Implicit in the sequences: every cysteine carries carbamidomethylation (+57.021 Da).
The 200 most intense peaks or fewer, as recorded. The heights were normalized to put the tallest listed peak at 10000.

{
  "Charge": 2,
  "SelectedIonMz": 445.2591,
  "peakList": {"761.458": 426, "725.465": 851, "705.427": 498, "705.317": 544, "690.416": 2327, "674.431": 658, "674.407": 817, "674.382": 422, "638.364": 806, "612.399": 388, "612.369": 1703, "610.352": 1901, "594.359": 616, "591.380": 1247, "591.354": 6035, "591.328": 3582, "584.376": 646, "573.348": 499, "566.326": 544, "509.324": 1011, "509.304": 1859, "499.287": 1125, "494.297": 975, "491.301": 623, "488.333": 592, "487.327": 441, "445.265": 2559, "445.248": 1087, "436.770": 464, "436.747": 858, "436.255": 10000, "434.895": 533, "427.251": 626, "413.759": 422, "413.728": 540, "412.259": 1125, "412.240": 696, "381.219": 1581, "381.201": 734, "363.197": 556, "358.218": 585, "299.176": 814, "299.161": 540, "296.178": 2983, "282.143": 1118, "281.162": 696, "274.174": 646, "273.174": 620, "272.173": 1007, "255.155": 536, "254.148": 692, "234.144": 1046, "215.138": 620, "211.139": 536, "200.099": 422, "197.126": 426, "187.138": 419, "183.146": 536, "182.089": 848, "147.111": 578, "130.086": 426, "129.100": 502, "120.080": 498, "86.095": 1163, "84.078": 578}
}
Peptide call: QAVPLFSK, probability 99%
Mods: none; Molecular formula: C42H68N10O11; Cleavages seen: 7 of 7; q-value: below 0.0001; From protein: Apoptosis inhibitor 5 (API5, Q9BZZ5); Residues whose order the peaks leave open: none
Fragment assignments:
  86.095 imm L/I
  120.080 imm F
  130.086 y1-NH3
  147.111 y1
  182.089 b2-H2O
  200.099 b2
  234.144 y2
  281.162 b3-H2O
  282.143 b3-NH3
  296.178 y5^2
  299.176 b3
  363.197 y3-H2O
  381.219 y3
  436.255 precursor-H2O^2
  436.747 precursor-NH3^2
  491.301 b5-H2O
  494.297 y4
  509.304 b5
  573.348 y5-H2O
  591.354 y5
  638.364 b6-H2O
  690.416 y6
  761.458 y7

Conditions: Taxon: Homo sapiens. Conditions of this sample: material: induced pluripotent stem cells; strain: 32R1-P32. Proteolytic enzyme: trypsin. Instrument of acquisition: TripleTOF 5600.